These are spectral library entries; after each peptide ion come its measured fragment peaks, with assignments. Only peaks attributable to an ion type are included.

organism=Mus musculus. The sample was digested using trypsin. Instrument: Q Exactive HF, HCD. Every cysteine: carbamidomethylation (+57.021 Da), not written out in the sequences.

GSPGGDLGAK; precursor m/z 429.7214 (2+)
129.103 | 999 = y1-H2O
130.087 | 292 = y1-NH3
147.113 | 355 = y1
218.150 | 61 = y2
275.172 | 80 = y3
357.693 | 82 = y8²⁺
388.256 | 148 = y4
560.305 | 68 = y6
617.326 | 433 = y7
714.380 | 65 = y8
Estimated probability: 99%

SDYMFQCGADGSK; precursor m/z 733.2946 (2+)
120.081 | 96 = imm F
129.103 | 364 = y1-H2O
130.087 | 72 = y1-NH3
136.076 | 999 = imm Y
147.113 | 103 = y1
175.072 | 50 = a2
203.067 | 101 = b2
234.145 | 28 = y2
267.117 | 76 = internal YM-CO
276.135 | 44 = internal FQ
289.097 | 36 = internal QC
291.167 | 137 = y3
295.112 | 48 = internal YM
348.119 | 33 = b3-H2O
366.130 | 236 = b3
404.124 | 45 = internal CGAD
406.194 | 73 = y4
534.252 | 115 = y6
694.284 | 110 = y7
804.334 | 32 = y8-H2O
805.317 | 97 = y8-NH3
822.343 | 40 = y8
969.410 | 94 = y9
Estimated probability: 99%

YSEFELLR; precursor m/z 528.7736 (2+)
112.088 | 36 = imm R-NH3
120.081 | 248 = imm F
136.076 | 999 = imm Y
158.093 | 83 = y1-NH3
175.119 | 367 = y1
199.072 | 46 = internal SE-H2O
199.181 | 70 = internal LL-CO
217.082 | 42 = internal SE
223.108 | 198 = a2
227.175 | 34 = internal LL
233.092 | 97 = b2-H2O
249.124 | 47 = internal EF-CO
251.103 | 75 = b2
271.177 | 57 = y2-NH3
277.118 | 98 = internal EF
288.203 | 101 = y2
390.202 | 37 = internal FEL
401.288 | 119 = y3
512.320 | 47 = y4-H2O
677.399 | 225 = y5
788.431 | 55 = y6-H2O
806.443 | 198 = y6
893.474 | 260 = y7
Estimated probability: 99%

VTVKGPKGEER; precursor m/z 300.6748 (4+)
112.087 | 96 = imm R-NH3
158.093 | 142 = y1-NH3
173.129 | 999 = a2
175.119 | 720 = y1
201.123 | 68 = b2
283.177 | 103 = internal KGP
304.162 | 404 = y2
358.191 | 108 = y6²⁺
375.235 | 119 = b8-H2O²⁺
386.701 | 159 = y7²⁺
411.272 | 116 = internal KGPK
450.749 | 229 = y8²⁺
490.226 | 688 = y4
618.322 | 252 = y5
715.375 | 193 = y6
772.396 | 398 = y7
Estimated probability: 99%

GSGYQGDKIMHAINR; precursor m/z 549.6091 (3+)
110.072 | 275 = imm H
112.087 | 65 = imm R-NH3
136.076 | 494 = imm Y
157.109 | 39 = y1-H2O
158.093 | 121 = y1-NH3
175.119 | 999 = y1
272.135 | 53 = y2-NH3
289.162 | 39 = y2
402.246 | 73 = y3
414.235 | 52 = internal GDKI
473.284 | 175 = y4
610.344 | 188 = y5
741.384 | 203 = y6
854.467 | 85 = y7
Estimated probability: 99%